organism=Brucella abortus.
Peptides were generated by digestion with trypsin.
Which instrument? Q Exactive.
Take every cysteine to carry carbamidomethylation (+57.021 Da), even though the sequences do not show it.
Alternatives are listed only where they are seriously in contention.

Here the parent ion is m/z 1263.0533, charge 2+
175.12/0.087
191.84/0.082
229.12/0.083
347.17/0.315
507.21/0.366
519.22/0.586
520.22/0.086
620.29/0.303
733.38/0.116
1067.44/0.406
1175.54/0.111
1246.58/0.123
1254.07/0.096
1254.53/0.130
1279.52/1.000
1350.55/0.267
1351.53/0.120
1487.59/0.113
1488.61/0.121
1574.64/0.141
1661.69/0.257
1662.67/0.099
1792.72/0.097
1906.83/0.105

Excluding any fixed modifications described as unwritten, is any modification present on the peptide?
No, there is none to report.

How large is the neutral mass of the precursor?
Result 2524.092 Da; calc: (m/z − 1.00728) × 2.

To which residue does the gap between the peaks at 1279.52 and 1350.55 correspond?
The residue matching the gap of 71.03 is alanine (A), residue mass 71.04.

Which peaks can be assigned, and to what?
175.12 = y1 | 347.17 = y3 | 519.22 = y5 | 1067.44 = y11 | 1279.52 = y13 | 1350.55 = y14 | 1487.59 = y15 | 1574.64 = y16 | 1661.69 = y17 | 1792.72 = y18 | 229.12 = b2 | 507.21 = b4 | 620.29 = b5 | 733.38 = b6 | 1175.54 = b10 | 1246.58 = b11 | 1254.53 = parent-NH3^2 | 1488.61 = y15 13C

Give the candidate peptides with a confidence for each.
DLYDLLMSSHAPDFGAASDGDGDR (99%)

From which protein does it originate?
phosphoglucomutase (alpha-D-glucose-1,6-bisphosphate-dependent) (pgm, Q57FV8), residues 259 to 282.

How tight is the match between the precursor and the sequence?
The calculated m/z is 1263.0479, so the error is +4.3 ppm.

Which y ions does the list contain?
y1, y3, y5, y11, y13, y14, y15, y16, y17 and y18.